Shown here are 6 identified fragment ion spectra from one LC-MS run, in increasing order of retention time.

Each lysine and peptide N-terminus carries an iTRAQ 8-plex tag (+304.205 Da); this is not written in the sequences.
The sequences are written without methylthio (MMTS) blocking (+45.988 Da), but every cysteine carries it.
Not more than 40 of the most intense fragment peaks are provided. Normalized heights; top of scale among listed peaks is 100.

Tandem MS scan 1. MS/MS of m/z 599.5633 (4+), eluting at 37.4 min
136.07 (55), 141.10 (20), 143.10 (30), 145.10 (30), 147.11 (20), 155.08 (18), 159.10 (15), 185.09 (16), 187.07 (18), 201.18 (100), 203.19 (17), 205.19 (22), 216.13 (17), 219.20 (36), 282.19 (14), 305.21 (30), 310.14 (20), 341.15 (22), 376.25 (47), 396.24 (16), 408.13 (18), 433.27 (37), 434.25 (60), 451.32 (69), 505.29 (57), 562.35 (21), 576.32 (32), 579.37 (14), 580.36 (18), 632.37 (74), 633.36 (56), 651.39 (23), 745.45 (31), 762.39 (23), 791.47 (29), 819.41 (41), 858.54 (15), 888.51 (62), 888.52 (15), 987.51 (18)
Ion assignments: Y immonium at 136.07, internal GP at 155.08, internal GE at 187.07, cleaved tag at 305.21, internal PDQ at 341.15, y4(2+) at 396.24, b1 at 434.25, y1 at 451.32, b2 at 505.29, y2-17 at 562.35, b3 at 576.32, y2 at 579.37, b4 at 633.36, b5 at 762.39, y4 at 791.47, b6 at 819.41, y5 at 888.51, b8 at 987.51
Candidate sequences:
1) EAAGEGPALYEDPPDQK [0.99]
Calculated monoisotopic mass: 2394.2164 Da; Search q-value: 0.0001; Protein: DNA repair nuclease/redox regulator APEX1 (APEX1, P27695); Taxon: Homo sapiens

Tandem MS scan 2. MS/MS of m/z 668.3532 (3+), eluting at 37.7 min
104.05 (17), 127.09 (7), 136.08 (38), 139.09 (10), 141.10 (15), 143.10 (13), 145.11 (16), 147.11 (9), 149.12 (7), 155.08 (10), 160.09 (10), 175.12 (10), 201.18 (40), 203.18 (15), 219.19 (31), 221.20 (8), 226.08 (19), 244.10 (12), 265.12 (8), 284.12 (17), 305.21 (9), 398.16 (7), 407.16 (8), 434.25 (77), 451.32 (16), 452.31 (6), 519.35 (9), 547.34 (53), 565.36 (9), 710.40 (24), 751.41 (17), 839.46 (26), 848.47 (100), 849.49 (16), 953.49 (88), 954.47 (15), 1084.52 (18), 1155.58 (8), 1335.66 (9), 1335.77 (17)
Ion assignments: M immonium at 104.05, internal PG-28 at 127.09, Y immonium at 136.08, internal PG at 155.08, internal PGE at 284.12, b1 at 434.25, y1 at 451.32, b2 at 547.34, y2 at 565.36, b3 at 710.40, b4 at 839.46, y5 at 848.47, b5 at 953.49, b6 at 1084.52, b7 at 1155.58
Candidate sequences:
1) EIYENMAPGENK [0.99]
Calculated monoisotopic mass: 2002.0291 Da; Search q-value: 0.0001; Protein: 26S proteasome non-ATPase regulatory subunit 2 (PSMD2, Q13200); Taxon: Homo sapiens

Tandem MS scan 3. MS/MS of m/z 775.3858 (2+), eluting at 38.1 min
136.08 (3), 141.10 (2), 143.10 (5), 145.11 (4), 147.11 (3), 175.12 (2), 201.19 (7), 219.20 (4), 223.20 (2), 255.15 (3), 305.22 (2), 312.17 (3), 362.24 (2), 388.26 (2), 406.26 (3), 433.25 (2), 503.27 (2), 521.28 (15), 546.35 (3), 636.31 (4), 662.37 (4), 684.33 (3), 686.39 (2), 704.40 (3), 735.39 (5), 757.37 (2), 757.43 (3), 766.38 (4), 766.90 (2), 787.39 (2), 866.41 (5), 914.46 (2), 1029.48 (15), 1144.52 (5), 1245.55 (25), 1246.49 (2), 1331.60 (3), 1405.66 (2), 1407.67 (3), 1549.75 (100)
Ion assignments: Y immonium at 136.08, y1 at 175.12, y2-17 at 255.15, y3-17 at 312.17, b1 at 406.26, b2-18 at 503.27, b2 at 521.28, y6 at 636.31, y7 at 735.39, p-18(2+) at 766.38, y8 at 866.41, b5 at 914.46, y9 at 1029.48, y10 at 1144.52
Candidate sequences:
1) TDYMVGSYGPR [0.99]
Calculated monoisotopic mass: 1548.7549 Da; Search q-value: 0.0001; Protein: Rho GDP-dissociation inhibitor 1 (ARHGDIA, P52565); Taxon: Homo sapiens

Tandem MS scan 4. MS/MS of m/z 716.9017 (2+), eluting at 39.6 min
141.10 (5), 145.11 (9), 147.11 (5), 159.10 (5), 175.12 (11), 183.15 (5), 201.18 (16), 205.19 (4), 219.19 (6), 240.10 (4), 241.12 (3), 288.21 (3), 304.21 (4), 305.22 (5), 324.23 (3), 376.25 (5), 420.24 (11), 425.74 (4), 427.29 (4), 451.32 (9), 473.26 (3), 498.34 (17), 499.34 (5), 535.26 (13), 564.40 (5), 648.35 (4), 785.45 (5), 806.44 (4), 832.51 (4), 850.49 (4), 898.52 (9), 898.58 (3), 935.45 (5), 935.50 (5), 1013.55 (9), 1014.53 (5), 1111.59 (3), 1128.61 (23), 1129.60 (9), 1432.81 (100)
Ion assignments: y1 at 175.12, y2 at 288.21, b1 at 420.24, y4 at 498.34, b2 at 535.26, b3 at 648.35, y7 at 785.45, y8 at 898.52, b6 at 935.45, y9 at 1013.55
Candidate sequences:
1) DDITGEPLIR [0.99]
Calculated monoisotopic mass: 1431.7876 Da; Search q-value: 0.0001; Protein: Adenylate kinase 2, mitochondrial (AK2, P54819); Taxon: Homo sapiens

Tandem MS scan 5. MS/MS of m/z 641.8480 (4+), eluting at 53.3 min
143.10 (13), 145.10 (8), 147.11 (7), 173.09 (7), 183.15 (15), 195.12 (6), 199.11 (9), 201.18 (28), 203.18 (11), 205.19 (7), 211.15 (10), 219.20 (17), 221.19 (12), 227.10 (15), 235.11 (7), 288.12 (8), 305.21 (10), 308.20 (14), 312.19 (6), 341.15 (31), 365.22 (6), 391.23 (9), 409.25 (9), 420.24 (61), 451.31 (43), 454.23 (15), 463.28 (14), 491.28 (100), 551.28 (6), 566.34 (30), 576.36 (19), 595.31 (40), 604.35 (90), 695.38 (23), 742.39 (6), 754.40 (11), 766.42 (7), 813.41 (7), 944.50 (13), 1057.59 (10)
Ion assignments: internal TA at 173.09, internal IP-28 at 183.15, internal PE-28 at 199.11, internal IP at 211.15, internal PE at 227.10, internal TAD at 288.12, cleaved tag at 305.21, internal LPP at 308.20, internal PLT at 312.19, internal PEN at 341.15, b1 at 420.24, y1 at 451.31, internal IPEN at 454.23, a2 at 463.28, b2 at 491.28, internal PENLP at 551.28, y2 at 566.34, a3 at 576.36, internal PPLTAD at 595.31, b3 at 604.35, y3 at 695.38, y11(2+) at 754.40, y4 at 766.42, b6 at 944.50, b7 at 1057.59
Candidate sequences:
1) DAIPENLPPLTADFAEDK [0.99]
Calculated monoisotopic mass: 2563.3631 Da; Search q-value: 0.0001; Protein: Albumin (ALB, P02769); Taxon: Bos taurus

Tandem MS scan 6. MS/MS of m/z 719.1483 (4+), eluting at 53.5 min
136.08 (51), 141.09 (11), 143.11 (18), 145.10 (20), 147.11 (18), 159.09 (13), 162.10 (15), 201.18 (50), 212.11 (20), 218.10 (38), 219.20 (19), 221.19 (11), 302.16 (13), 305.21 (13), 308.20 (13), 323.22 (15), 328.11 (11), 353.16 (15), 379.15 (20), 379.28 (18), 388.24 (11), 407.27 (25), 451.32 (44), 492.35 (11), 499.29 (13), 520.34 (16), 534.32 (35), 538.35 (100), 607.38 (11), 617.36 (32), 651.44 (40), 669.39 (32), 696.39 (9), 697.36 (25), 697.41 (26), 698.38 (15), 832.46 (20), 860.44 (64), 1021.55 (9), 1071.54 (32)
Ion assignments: Y immonium at 136.08, cleaved tag at 305.21, internal PPL at 308.20, internal PPLV at 407.27, y1 at 451.32, y2-18 at 520.34, b3 at 534.32, y2 at 538.35, y3 at 651.44, b5 at 860.44, b7 at 1071.54
Candidate sequences:
1) TAGYYPNPPLVLSSDETLISK [0.90]
Calculated monoisotopic mass: 2872.5683 Da; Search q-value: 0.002; Protein: 5'-nucleotidase domain-containing protein 1 (NT5DC1, Q5TFE4); Taxon: Homo sapiens

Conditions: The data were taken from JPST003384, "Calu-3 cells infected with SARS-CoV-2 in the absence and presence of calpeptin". Sample origin: Homo sapiens. Sample details: strain: Calu-3; material: cells. Proteins were cut into peptides with trypsin. The data come from TripleTOF 5600.